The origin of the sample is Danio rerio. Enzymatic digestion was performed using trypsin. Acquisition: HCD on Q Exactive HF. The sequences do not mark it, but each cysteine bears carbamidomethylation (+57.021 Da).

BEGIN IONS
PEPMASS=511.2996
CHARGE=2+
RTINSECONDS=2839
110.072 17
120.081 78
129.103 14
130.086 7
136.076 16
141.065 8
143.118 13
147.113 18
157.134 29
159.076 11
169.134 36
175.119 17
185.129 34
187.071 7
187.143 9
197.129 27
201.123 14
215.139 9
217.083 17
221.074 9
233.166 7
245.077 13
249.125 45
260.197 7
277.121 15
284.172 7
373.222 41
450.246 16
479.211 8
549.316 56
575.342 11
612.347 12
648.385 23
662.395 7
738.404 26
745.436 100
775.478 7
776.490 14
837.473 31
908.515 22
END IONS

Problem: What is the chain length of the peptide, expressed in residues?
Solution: Residue count: 9.

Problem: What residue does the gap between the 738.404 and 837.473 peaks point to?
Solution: Here the gap is 99.069, a match for valine (V) with its residue mass of 99.068.

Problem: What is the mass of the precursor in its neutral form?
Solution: 1020.585 Da, from (m/z − 1.00728) × 2.

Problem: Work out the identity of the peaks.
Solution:
129.103: y1-H2O
130.086: y1-NH3
136.076: immonium Y
147.113: y1
157.134: a2
185.129: b2
260.197: y2
479.211: int(VYTD)
575.342: y5
738.404: y6
837.473: y7
908.515: y8

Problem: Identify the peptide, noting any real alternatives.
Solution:
- IAVYTDVLK	firm

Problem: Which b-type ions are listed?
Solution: b2.

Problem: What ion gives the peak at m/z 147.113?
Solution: The m/z 147.113 peak is y1, meaning the last residue (K), charge 1+.

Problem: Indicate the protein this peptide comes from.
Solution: Large ribosomal subunit protein uL13 (rpl13a, Q1LYB7), residues 191 to 199.

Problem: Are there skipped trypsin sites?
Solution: Zero missed sites.